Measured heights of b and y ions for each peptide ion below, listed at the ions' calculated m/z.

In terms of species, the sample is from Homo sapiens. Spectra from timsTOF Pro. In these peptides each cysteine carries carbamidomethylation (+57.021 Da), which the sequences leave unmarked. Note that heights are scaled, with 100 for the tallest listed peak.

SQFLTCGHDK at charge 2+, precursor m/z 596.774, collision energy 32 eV
-----
216.098  48 <b2>
363.166  47 <b3>
399.199  41 <y3>
456.220  51 <y4>
476.250  46 <b4>
577.298  28 <b5>
616.251  55 <y5>
717.298  46 <y6>
830.383  100 <y7>
977.451  68 <y8>
-----

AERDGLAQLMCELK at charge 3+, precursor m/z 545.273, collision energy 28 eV
-----
642.321  70 <b6>
680.311  49 <y5>
713.358  70 <b7>
717.366  100 <y12++>
793.395  98 <y6>
841.416  69 <b8>
-----

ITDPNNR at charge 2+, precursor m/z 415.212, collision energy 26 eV
-----
215.139  30 <b2>
289.162  25 <y2>
403.205  59 <y3>
500.258  14 <y4>
615.284  68 <y5>
716.332  100 <y6>
-----

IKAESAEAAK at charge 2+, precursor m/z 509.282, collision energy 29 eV
-----
289.187  32 <y3>
576.299  63 <y6>
600.335  29 <b6>
705.341  30 <y7>
729.378  21 <b7>
776.378  100 <y8>
904.473  45 <y9>
-----

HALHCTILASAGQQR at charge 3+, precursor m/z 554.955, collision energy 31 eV
-----
209.103  35 <b2>
310.142  48 <b5++>
322.187  43 <b3>
360.666  69 <b6++>
417.208  37 <b7++>
431.236  35 <y3>
459.246  43 <b4>
488.258  24 <y4>
559.295  100 <y5>
588.303  44 <b11++>
619.277  21 <b5>
646.327  87 <y6>
717.364  84 <y7>
720.325  67 <b6>
830.448  90 <y8>
833.409  28 <b7>
943.532  18 <y9>
946.493  23 <b8>
1017.530  40 <b9>
1204.610  34 <y11>
-----

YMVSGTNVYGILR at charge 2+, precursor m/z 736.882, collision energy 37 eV
-----
295.111  41 <b2>
458.309  71 <y4>
621.372  80 <y5>
639.281  58 <b6>
720.440  70 <y6>
834.483  59 <y7>
852.392  37 <b8>
935.531  34 <y8>
992.552  100 <y9>
1079.584  34 <y10>
1178.653  88 <y11>
1309.693  45 <y12>
-----

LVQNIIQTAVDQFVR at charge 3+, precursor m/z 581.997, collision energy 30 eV
-----
341.218  91 <b3>
421.256  64 <y3>
455.261  56 <b4>
549.314  15 <y4>
568.345  53 <b5>
588.822  75 <y10++>
664.341  62 <y5>
763.410  28 <y6>
809.488  78 <b7>
834.447  42 <y7>
910.536  100 <b8>
935.495  16 <y8>
1063.553  52 <y9>
1176.637  45 <y10>
-----